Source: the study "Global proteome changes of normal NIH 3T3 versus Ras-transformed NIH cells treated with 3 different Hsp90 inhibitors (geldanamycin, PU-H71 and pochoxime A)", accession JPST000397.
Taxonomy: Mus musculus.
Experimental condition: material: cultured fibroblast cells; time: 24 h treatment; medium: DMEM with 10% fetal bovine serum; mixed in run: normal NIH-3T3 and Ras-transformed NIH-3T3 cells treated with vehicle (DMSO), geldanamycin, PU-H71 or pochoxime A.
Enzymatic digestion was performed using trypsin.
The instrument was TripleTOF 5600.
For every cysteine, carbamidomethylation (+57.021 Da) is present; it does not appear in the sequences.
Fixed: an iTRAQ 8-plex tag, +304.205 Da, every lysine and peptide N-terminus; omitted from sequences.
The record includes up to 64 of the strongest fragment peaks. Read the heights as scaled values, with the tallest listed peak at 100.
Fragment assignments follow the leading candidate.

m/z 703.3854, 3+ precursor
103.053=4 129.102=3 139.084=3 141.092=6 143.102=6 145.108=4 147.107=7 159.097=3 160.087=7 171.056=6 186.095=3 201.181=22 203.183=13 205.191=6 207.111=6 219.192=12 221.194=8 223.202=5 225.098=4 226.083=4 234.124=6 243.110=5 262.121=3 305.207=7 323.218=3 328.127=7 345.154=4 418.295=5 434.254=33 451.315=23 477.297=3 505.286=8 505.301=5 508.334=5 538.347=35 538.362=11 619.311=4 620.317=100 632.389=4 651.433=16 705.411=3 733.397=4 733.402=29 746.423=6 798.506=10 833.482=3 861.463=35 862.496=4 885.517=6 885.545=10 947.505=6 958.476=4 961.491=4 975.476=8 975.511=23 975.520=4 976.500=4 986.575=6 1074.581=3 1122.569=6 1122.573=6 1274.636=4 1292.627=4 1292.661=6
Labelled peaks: 451.315 is y1, 538.347 is y2, 651.433 is y3, 798.506 is y4, 885.545 is y5, 986.575 is y6, 434.254 is b1, 505.286 is b2, 620.317 is b3, 733.402 is b4, 861.463 is b5, 975.511 is b6, 1122.573 is b7, 958.476 is b6-NH3, 1292.627 is b9-H2O, 477.297 is a2, 705.411 is a4, 947.505 is a6, 243.110 is int. QN
Leading candidate: EADIQNFTSFISK, probability 99%
Modified residues: only the fixed ones; Calculated monoisotopic mass: 2107.1411 Da; Precursor error: -3.2 ppm; Intensity explained: 58%; Bonds covered: 12 of 12; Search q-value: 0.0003; Taxon: Mus musculus; Observed mass: 2107.134 Da; Order taken from the database: none